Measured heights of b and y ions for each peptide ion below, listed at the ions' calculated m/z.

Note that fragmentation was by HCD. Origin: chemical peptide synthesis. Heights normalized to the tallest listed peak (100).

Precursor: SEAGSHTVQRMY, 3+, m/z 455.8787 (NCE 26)
217.082,20% (b2)
467.732,6% (y7²⁺)
469.223,2% (y3)
511.248,3% (y8²⁺)
539.759,15% (y9²⁺)
575.277,100% (y10²⁺)
597.281,5% (y4)
639.798,7% (y11²⁺)
696.350,5% (y5)
797.397,8% (y6)

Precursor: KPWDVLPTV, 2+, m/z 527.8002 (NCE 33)
118.086,12% (y1)
219.134,11% (y2)
226.155,6% (b2)
316.187,38% (y3)
412.234,3% (b3)
429.271,2% (y4)
469.261,1% (b8²⁺)
527.261,7% (b4)
626.330,26% (b5)
739.414,100% (b6)
836.466,1% (b7)
937.514,9% (b8)

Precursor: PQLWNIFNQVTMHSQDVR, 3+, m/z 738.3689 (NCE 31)
175.119,30% (y1)
226.119,100% (b2)
274.187,99% (y2)
339.203,48% (b3)
371.186,10% (y6²⁺)
487.230,4% (y8²⁺)
517.273,10% (y4)
525.282,12% (b4)
604.305,30% (y5)
639.325,15% (b5)
657.815,4% (y11²⁺)
731.349,23% (y12²⁺)
741.364,39% (y6)
752.409,21% (b6)
787.891,16% (y13²⁺)
844.912,23% (y14²⁺)
872.404,18% (y7)
899.477,4% (b7)
937.952,17% (y15²⁺)
970.460,4% (b16²⁺)
973.452,53% (y8)
994.494,21% (y16²⁺)
1072.520,21% (y9)
1200.579,10% (y10)
1314.622,9% (y11)
1461.690,9% (y12)

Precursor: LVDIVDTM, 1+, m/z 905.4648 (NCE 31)
213.160,19% (b2)
251.106,5% (y2)
328.187,100% (b3)
366.133,1% (y3)
441.271,23% (b4)
540.339,6% (b5)
655.366,2% (b6)

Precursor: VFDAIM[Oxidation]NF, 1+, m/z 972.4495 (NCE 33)
247.144,18% (b2)
280.129,12% (y2)
362.171,100% (b3)
427.165,46% (y3)
433.208,70% (b4)
540.249,6% (y4)
546.292,17% (b5)
693.328,4% (b6)

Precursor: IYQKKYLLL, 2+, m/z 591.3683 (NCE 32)
132.102,26% (y1)
245.186,60% (y2)
277.155,49% (b2)
405.213,16% (b3)
453.295,5% (y7²⁺)
469.279,32% (b7²⁺)
525.821,14% (b8²⁺)
534.826,100% (y8²⁺)
649.428,29% (y5)
661.403,36% (b5)
777.523,60% (y6)
824.466,54% (b6)
905.582,35% (y7)
937.551,100% (b7)
1050.635,12% (b8)
1068.645,28% (y8)

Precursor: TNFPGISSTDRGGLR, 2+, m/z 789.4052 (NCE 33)
175.119,38% (y1)
216.098,100% (b2)
345.224,3% (y3)
363.166,21% (b3)
402.246,21% (y4)
431.230,5% (y8²⁺)
517.241,3% (b5)
558.347,47% (y5)
559.799,3% (y11²⁺)
608.326,93% (y12²⁺)
630.325,5% (b6)
681.860,40% (y13²⁺)
738.881,9% (y14²⁺)
948.486,7% (y9)
1020.463,10% (b10)
1118.591,4% (y11)
1176.564,6% (b11)
1215.644,14% (y12)
1403.691,10% (b14)

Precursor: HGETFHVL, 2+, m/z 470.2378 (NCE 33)
132.102,3% (y1)
195.088,11% (b2)
231.170,9% (y2)
324.130,5% (b3)
355.156,95% (b6²⁺)
368.229,6% (y3)
404.690,8% (b7²⁺)
425.178,9% (b4)
572.246,100% (b5)
709.305,23% (b6)
802.409,5% (y7)

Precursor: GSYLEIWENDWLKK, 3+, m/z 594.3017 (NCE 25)
145.061,18% (b2)
147.113,5% (y1)
275.208,4% (y2)
308.124,15% (b3)
388.292,2% (y3)
402.224,2% (y6²⁺)
421.208,4% (b4)
466.745,2% (y7²⁺)
550.251,3% (b5)
559.785,19% (y8²⁺)
574.371,4% (y4)
616.327,27% (y9²⁺)
663.335,2% (b6)
680.848,87% (y10²⁺)
689.398,2% (y5)
737.390,100% (y11²⁺)
803.441,6% (y6)
818.922,74% (y12²⁺)
932.484,8% (y7)
1118.563,12% (y8)
1231.647,3% (y9)
1360.690,1% (y10)

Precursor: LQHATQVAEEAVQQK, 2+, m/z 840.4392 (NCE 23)
242.150,5% (b2)
275.171,6% (y2)
379.209,18% (b3)
403.230,11% (y3)
450.246,18% (b4)
502.298,5% (y4)
551.294,9% (b5)
573.336,7% (y5)
639.328,2% (b12²⁺)
679.352,10% (b6)
702.378,7% (y6)
719.868,100% (y13²⁺)
767.386,7% (b14²⁺)
778.421,17% (b7)
783.897,3% (y14²⁺)
831.421,49% (y7)
849.458,5% (b8)
902.458,17% (y8)
978.500,6% (b9)
1001.526,10% (y9)
1107.543,7% (b10)
1129.585,10% (y10)
1178.580,9% (b11)
1230.632,28% (y11)
1277.648,14% (b12)
1301.670,15% (y12)
1405.707,5% (b13)
1438.729,10% (y13)

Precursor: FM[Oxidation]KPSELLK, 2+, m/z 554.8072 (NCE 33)
147.113,29% (y1)
260.197,14% (y2)
295.111,24% (b2)
343.708,1% (y6²⁺)
373.281,7% (y3)
407.755,7% (y7²⁺)
423.206,2% (b3)
425.212,3% (b7²⁺)
481.273,14% (y8²⁺)
502.324,3% (y4)
589.356,6% (y5)
686.408,100% (y6)
736.333,3% (b6)
814.503,53% (y7)
849.417,7% (b7)
961.539,3% (y8)
962.502,3% (b8)

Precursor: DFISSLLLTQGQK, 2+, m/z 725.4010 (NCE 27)
147.113,8% (y1)
263.103,70% (b2)
332.193,17% (y3)
376.187,25% (b3)
460.251,13% (y4)
463.219,9% (b4)
550.251,4% (b5)
561.299,44% (y5)
594.353,4% (y11²⁺)
663.335,11% (b6)
674.383,52% (y6)
776.419,13% (b7)
787.467,63% (y7)
889.503,4% (b8)
900.551,27% (y8)
987.583,36% (y9)
990.551,2% (b9)
1074.615,100% (y10)
1187.699,17% (y11)